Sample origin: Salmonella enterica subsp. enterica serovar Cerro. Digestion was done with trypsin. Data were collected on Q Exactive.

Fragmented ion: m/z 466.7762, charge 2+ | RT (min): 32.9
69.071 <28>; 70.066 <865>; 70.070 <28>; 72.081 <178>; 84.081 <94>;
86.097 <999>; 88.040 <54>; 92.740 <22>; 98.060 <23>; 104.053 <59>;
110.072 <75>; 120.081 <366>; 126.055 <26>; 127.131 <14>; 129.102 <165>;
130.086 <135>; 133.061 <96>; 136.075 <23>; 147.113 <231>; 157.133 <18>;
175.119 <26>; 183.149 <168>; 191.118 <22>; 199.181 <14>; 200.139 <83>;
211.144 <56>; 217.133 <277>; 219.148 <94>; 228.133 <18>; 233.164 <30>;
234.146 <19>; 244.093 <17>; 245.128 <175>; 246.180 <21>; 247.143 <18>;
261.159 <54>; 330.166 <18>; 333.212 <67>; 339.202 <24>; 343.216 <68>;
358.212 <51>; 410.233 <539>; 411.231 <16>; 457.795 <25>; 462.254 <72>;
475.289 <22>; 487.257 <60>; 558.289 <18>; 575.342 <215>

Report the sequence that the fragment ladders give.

Precursor m/z 466.7762 at 2+ works out to 931.538 Da neutral mass.

y series from the C-terminal end, starting value H2O + H+ (19.018):
y1 147.113: +128.095 = K
y2 246.180: +99.067 = V
y3 333.212: +87.032 = S
y4 462.254: +129.042 = E
y5 575.342: +113.088 = L/I
Remaining mass between the last y ion and MH+: 357.20 = a stretch of undetermined residues

b ions read from the N-terminal end; the starting point is a proton (1.007):
b2 211.144: +210.137 = tentatively L/I + P, order unknown
b3 358.212: +147.068 = F

These singly charged ions give only part of the sequence: <210.137>FLESVK. Any L could be I.

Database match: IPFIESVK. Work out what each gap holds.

210.137 Da is IP, whose residues add up to 210.137.
Peptide mass: 931.538 Da (calculated).

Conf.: very high
Assigned peaks: 70.066 = immonium P, 72.081 = immonium V, 84.081 = immonium K-NH3, 86.097 = immonium L/I, 120.081 = immonium F, 129.102 = y1-H2O, 130.086 = y1-NH3, 147.113 = y1, 183.149 = a2, 211.144 = b2, 217.133 = PF-CO internal, 233.164 = FI-CO internal, 245.128 = PF internal, 246.180 = y2, 261.159 = FI internal, 330.166 = IES internal, 333.212 = y3, 358.212 = b3, 410.233 = y7 2+, 462.254 = y4, 487.257 = PFIE internal, 575.342 = y5